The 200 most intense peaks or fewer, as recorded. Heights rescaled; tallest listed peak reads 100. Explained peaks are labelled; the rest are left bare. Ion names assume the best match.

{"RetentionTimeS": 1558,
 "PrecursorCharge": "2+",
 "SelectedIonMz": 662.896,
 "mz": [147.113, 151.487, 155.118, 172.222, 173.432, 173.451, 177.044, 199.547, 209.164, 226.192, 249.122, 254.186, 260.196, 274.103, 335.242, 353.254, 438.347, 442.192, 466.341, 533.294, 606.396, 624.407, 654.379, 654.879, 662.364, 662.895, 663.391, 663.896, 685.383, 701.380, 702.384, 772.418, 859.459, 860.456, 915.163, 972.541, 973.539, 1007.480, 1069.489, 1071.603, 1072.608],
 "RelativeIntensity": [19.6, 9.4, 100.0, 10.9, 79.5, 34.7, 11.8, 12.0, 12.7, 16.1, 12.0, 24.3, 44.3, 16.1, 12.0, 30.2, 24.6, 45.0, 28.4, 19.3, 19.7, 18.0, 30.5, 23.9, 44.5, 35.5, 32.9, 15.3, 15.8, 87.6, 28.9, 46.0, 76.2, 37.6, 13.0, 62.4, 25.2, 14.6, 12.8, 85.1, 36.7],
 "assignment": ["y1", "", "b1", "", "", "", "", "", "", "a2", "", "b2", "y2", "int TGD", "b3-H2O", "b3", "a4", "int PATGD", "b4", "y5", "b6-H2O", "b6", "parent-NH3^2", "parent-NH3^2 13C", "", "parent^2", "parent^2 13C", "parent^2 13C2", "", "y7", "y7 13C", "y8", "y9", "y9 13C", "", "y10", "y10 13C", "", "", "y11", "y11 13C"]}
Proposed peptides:
1) [Delta:H(2)C(2)]-KVVISAPATGDLK (90%)
Monoisotopic mass: 1323.7762 Da
Matched intensity: 79%
Precursor neutral mass: 1323.777 Da
Order taken from the database: P7-A8, T9-D11

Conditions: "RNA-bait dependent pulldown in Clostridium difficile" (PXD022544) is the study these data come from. The sample originates from Clostridioides difficile 630. Recorded for this sample: strain: 630; material: cell lysate; extract: RNA-bait pull-down eluate (streptavidin beads). The enzyme used for digestion was trypsin. The fragmentation method was HCD, and the measurements were made on Orbitrap Fusion.